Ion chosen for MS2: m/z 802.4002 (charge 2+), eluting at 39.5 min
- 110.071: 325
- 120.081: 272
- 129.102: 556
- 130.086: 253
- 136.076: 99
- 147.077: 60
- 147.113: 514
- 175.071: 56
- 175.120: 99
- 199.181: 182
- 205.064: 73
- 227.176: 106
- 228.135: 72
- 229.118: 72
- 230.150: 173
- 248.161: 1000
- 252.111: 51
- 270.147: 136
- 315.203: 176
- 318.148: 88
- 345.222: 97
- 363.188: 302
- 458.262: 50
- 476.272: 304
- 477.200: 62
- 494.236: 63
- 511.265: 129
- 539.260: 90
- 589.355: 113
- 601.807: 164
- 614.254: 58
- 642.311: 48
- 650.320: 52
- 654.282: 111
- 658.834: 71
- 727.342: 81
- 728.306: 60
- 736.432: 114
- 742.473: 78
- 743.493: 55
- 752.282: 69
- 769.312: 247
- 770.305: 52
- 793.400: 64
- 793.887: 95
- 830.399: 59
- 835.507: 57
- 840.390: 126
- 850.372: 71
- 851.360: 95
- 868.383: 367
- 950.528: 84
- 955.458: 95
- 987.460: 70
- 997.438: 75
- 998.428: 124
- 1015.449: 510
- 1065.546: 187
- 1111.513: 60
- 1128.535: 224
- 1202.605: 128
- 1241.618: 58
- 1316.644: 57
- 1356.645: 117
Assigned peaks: 248.161 y2; 129.102 y1-H2O; 147.113 y1; 1015.449 b9; 868.383 b8; 110.071 H immonium; 476.272 y4; 363.188 y3; 120.081 F immonium; 130.086 y1-NH3; 769.312 b7; 1128.535 b10; 1065.546 y9; 199.181 internal-IL-CO; 230.150 y2-H2O; 601.807 y10++; 270.147 b3-H2O; 511.265 a5; 1202.605 y10; 840.390 a8; 998.428 b9-NH3; 1356.645 b12; 736.432 y6; 589.355 y5; 654.282 b6; 227.176 internal-IL; 793.887 precursor-NH3++; 851.360 b8-NH3; 539.260 b5; 950.528 y8; 997.438 b9-H2O; 229.118 internal-LD; 228.135 internal-LN; 850.372 b8-H2O; 658.834 y11++; 987.460 a9; 752.282 b7-NH3; 793.400 precursor-H2O++; 477.200 internal-DDVF; 147.077 a2; 1111.513 b10-NH3; 1241.618 b11; 1316.644 y11; 175.071 b2; 650.320 y11-NH3++; 252.111 internal-NH; 458.262 y4-H2O
Interpretation: SSLNHDDVFILDTK (0.99)
Modified residues: none; Theoretical neutral mass: 1602.7890 Da; Precursor error: -1.9 ppm; Intensity explained: 86%; Bonds covered: 12 of 13; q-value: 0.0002; Order taken from the database: none

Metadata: enzyme=trypsin. MS/MS fragmentation: HCD.